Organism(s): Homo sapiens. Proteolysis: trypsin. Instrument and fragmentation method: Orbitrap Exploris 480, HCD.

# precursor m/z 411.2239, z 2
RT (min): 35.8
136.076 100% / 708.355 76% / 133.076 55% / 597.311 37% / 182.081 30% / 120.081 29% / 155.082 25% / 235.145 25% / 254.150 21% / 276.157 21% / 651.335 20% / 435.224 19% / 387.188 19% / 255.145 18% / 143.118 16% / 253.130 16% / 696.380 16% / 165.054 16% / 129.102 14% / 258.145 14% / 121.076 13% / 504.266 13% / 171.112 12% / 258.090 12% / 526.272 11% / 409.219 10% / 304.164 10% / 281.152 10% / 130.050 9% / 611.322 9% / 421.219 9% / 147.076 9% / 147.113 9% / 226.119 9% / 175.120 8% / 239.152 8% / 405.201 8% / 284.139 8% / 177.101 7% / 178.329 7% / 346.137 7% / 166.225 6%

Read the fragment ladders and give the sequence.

The 2+ precursor at m/z 411.2239 corresponds to a neutral mass of 820.433 Da.

y series, reading in from the C-terminus, initial value water plus a proton (19.018):
y1 147.113: +128.095 = K
y2 276.157: +129.044 = E
y3 405.201: +129.044 = E
y4 504.266: +99.065 = V
y5 651.335: +147.069 = F
y6 708.355: +57.020 = G
From: last y ion; to: whole peptide (MH+); difference: 113.09 = L/I

The peptide comes out as IGFVEEK, calculated mass 820.433 Da. The steps do not tell L from I, so the letters chosen there are not shown by the ladders.

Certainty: 0.99
Peak annotations:
147.113	y1
276.157	y2
405.201	y3
504.266	y4
651.335	y5
708.355	y6
171.112	b2
129.102	y1-18
258.145	y2-18
387.188	y3-18
143.118	a2
304.164	internal GFV
120.081	imm F